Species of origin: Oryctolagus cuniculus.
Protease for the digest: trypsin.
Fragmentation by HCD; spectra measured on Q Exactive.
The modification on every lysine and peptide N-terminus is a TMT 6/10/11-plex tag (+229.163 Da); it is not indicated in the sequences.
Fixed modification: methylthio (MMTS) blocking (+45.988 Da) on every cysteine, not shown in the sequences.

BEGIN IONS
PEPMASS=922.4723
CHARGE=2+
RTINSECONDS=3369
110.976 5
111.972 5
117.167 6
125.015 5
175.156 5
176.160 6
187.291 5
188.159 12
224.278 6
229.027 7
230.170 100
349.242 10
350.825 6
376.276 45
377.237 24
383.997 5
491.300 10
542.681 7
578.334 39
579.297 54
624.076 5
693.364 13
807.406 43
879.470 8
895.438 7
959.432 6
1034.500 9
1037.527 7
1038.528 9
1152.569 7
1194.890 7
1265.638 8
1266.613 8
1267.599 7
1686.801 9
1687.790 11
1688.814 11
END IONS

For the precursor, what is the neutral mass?
A neutral mass of 1842.930 Da follows from (m/z − 1.00728) × 2.

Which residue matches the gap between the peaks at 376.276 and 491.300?
Gap of 115.024 observed, consistent with residue mass 115.027 for aspartate (D).

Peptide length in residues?
The peptide is 13 residues long.

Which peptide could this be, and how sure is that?
FSDLDSASVDSDK, 99%

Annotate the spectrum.
230.170 is whole tag; 579.297 is b3; 376.276 is y1; 807.406 is b5; 578.334 is y3; 377.237 is b1; 693.364 is y4; 349.242 is a1; 491.300 is y2; 1034.500 is b8-H2O; 1038.528 is y8 M+1; 1266.613 is b10; 879.470 is y6; 1265.638 is y10; 1037.527 is y8; 1152.569 is y9

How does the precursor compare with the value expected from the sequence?
Computed m/z 922.4699, giving +2.6 ppm error.